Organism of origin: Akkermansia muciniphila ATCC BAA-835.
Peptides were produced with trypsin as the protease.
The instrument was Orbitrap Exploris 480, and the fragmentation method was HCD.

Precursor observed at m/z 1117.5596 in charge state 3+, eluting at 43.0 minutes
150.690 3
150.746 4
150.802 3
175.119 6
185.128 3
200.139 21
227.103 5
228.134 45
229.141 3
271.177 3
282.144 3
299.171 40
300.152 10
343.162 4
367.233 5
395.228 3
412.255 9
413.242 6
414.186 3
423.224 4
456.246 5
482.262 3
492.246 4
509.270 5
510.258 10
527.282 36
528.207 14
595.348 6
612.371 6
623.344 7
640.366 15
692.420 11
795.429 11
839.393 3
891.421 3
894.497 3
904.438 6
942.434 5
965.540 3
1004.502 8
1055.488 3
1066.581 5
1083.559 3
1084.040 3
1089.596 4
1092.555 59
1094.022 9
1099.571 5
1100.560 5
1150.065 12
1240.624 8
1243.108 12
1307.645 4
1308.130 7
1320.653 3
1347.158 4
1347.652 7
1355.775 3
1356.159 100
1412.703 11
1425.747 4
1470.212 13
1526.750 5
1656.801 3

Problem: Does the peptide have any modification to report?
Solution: Yes. Present: propionamide on C20.

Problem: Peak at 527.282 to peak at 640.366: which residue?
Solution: With a residue mass of 113.084, leucine or isoleucine (L/I) matches the gap of 113.084.

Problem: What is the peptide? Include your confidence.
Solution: NLALDLPEWDPTLCIQCGKC[+71.0371]TAVCPHAVIR
Posterior probability: 0.90

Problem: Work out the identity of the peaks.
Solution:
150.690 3 ?
150.746 4 ?
150.802 3 ?
175.119 6 y1
185.128 3 int(LA)
200.139 21 a2
227.103 5 int(PE)
228.134 45 b2
229.141 3 ?
271.177 3 a3
282.144 3 b3-NH3
299.171 40 b3
300.152 10 ?
343.162 4 ?
367.233 5 ?
395.228 3 b4-NH3
412.255 9 b4
413.242 6 int(LALD)
414.186 3 ?
423.224 4 ?
456.246 5 ?
482.262 3 ?
492.246 4 ?
509.270 5 b5-H2O
510.258 10 b5-NH3
527.282 36 b5
528.207 14 int(PEWD)
595.348 6 ?
612.371 6 a6
623.344 7 b6-NH3
640.366 15 b6
692.420 11 y6
795.429 11 y7
839.393 3 ?
891.421 3 ?
894.497 3 y8
904.438 6 ?
942.434 5 ?
965.540 3 y9
1004.502 8 ?
1055.488 3 ?
1066.581 5 y10
1083.559 3 ?
1084.040 3 y20-NH3 2+
1089.596 4 ?
1092.555 59 y20 2+
1094.022 9 ?
1099.571 5 ?
1100.560 5 ?
1150.065 12 y21 2+
1240.624 8 y11
1243.108 12 y22 2+
1307.645 4 ?
1308.130 7 ?
1320.653 3 ?
1347.158 4 ?
1347.652 7 b12-H2O
1355.775 3 ?
1356.159 100 y24 2+
1412.703 11 y25 2+
1425.747 4 y13
1470.212 13 y26 2+
1526.750 5 y27 2+
1656.801 3 y15

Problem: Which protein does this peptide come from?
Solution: Pyruvate flavodoxin/ferredoxin oxidoreductase domain protein (Amuc_0799, B2UQ98), residues 689 to 718.